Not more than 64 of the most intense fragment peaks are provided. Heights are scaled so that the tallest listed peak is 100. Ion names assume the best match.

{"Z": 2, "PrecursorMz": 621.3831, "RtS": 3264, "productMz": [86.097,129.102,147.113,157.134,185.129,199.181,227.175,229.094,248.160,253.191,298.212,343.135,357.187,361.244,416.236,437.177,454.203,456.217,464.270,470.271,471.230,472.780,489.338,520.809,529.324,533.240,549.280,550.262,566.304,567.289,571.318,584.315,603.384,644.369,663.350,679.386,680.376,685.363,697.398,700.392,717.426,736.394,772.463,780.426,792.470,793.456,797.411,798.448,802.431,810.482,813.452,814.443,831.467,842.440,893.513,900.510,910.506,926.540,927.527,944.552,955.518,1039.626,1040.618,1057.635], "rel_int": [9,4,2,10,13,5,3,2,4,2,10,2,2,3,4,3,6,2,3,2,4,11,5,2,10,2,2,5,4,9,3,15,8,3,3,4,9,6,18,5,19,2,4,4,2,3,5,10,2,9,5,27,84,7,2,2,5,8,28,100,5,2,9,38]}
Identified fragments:
86.097 → imm. L/I
129.102 → y1-H2O
147.113 → y1
157.134 → a2
185.129 → b2
199.181 → LI-CO internal
227.175 → LI internal
229.094 → NN internal
248.160 → y2
298.212 → b3
343.135 → NNN internal
357.187 → NNK internal
361.244 → y3
416.236 → y7 2+
456.217 → LNNN internal
464.270 → y8-NH3 2+
470.271 → NNKL internal
471.230 → NNNK internal
472.780 → y8 2+
489.338 → y4
520.809 → y9-NH3 2+
529.324 → y9 2+
603.384 → y5
717.426 → y6
736.394 → b7-NH3
813.452 → y7-H2O
814.443 → y7-NH3
831.467 → y7
926.540 → y8-H2O
927.527 → y8-NH3
944.552 → y8
1039.626 → y9-H2O
1040.618 → y9-NH3
1057.635 → y9
Suggested sequence: ALILNNNKLTK
P(correct): 0.99
Monoisotopic mass: 1240.7503 Da | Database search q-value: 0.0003 | Protein's organism: Mus musculus

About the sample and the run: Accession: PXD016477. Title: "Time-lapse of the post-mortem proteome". Sampled organism(s): Mus musculus. Conditions of this sample: strain: CBB6F1; material: mandible (dentary); genotype: wild type; treatment: post-mortem at 21 °C; time: 24 h post-mortem. Protease used: trypsin. The instrument used was Q Exactive.